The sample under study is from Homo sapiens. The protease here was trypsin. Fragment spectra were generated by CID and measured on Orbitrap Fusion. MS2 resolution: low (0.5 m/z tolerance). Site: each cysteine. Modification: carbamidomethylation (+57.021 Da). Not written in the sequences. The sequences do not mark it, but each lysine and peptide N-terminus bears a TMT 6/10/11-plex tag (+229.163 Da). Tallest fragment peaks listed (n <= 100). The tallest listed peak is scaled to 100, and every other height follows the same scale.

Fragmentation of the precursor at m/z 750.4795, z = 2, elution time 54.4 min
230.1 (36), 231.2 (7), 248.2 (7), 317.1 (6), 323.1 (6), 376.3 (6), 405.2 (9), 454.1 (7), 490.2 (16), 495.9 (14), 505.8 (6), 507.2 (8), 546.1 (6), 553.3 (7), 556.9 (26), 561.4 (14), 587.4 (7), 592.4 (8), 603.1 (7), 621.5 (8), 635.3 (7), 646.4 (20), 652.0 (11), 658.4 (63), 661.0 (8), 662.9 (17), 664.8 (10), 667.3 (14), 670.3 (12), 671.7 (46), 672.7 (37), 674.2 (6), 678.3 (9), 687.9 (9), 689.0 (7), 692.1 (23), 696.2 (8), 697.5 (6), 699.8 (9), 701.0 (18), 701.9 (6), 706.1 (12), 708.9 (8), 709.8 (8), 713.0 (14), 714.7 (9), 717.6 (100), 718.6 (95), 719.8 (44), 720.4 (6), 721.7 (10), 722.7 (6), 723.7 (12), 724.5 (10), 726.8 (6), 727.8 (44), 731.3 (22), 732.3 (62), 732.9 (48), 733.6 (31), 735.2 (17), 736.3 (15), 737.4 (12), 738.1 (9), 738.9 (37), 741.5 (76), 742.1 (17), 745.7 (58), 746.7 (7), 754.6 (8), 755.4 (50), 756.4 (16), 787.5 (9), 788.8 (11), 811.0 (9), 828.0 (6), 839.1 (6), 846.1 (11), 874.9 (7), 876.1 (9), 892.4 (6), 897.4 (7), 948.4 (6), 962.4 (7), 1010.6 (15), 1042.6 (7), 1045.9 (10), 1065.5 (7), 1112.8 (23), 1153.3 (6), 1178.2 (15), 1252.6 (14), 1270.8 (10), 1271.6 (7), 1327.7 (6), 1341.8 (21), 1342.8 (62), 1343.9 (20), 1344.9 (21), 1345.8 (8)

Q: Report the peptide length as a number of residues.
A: 9 residues.

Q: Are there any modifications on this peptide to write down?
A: No reportable modification.

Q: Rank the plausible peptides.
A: SAKPPAGGK
How sure: 0.99

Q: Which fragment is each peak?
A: 317.1: b1+, 376.3: y1+, 490.2: y3+, 556.9: y7++, 561.4: y4+, 592.4: y8++, 658.4: y5+, 717.6: a3+, 741.5: precursor-H2O++, 745.7: b3+, 746.7: b3+ M+1, 755.4: y6+, 756.4: y6+ M+1, 1010.6: b6+, 1112.8: y7+

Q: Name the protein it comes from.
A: Zinc finger CCCH domain-containing protein 18 (ZC3H18, Q86VM9), residues 781 to 789.